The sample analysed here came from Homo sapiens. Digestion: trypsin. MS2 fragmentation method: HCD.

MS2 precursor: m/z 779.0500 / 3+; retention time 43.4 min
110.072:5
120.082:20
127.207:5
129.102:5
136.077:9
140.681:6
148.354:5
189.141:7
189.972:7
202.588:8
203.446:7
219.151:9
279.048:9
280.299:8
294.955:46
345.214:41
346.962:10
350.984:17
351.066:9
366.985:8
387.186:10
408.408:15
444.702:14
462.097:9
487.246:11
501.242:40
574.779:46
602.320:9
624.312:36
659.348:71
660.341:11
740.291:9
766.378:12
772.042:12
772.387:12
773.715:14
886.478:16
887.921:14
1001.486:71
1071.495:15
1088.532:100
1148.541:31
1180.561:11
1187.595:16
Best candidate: KEEHNYSLFVSDNLGEQPTK
Chance of being right: 90%
Chemical formula: C102H155N27O36
Mass error: +6.6 ppm
Intensity explained: 66%
Bond coverage: 9 of 19
Observed mass: 2334.128 Da
Order taken from the database: K1-E3, H4-S7, S11-D12, N13-L14, E16-Q17, P18-K20
Labelled peaks: 110.072: immonium H, 120.082: immonium F, 129.102: y1-H2O, 136.077: immonium Y, 345.214: y3, 387.186: b3, 444.702: b7++, 501.242: b8++, 574.779: b9++, 602.320: y5, 624.312: b10++, 659.348: y6, 886.478: y8, 1001.486: b8, 1071.495: y10-NH3, 1088.532: y10, 1148.541: b9, 1187.595: y11